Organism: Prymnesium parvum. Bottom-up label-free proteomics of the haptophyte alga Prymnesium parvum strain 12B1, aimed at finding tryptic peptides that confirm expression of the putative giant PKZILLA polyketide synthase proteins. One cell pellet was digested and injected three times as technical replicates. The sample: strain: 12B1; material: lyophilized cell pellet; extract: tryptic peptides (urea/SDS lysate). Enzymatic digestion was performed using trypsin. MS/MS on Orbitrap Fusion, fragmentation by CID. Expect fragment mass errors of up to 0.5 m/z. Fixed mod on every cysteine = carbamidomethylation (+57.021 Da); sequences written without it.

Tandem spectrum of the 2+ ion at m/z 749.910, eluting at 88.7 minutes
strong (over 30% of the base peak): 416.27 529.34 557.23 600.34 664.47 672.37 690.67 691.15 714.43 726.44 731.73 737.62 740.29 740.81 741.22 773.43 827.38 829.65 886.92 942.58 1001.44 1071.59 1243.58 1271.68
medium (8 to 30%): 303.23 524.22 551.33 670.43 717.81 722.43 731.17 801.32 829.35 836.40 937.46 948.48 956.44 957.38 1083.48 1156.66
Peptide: VQSLELDNALLQR
Posterior probability: 0.99
Modifications: none
Formula: C64H111N19O22
Calculated monoisotopic mass: 1497.8151 Da
From protein: PDZ domain-containing protein (AB1Y20_023416, A0AB34JG67)
Protein's organism: Prymnesium parvum
Observed mass: 1497.805 Da
Peaks accounted for:
ion	m/z
y2	303.23
y3	416.27
y4	529.34
y5	600.34
y6	714.43
y7	829.35
y8	942.58
y9	1071.59
y11	1271.68
b5	557.23
b6	670.43
b10	1083.48
prec-H2O^2	740.81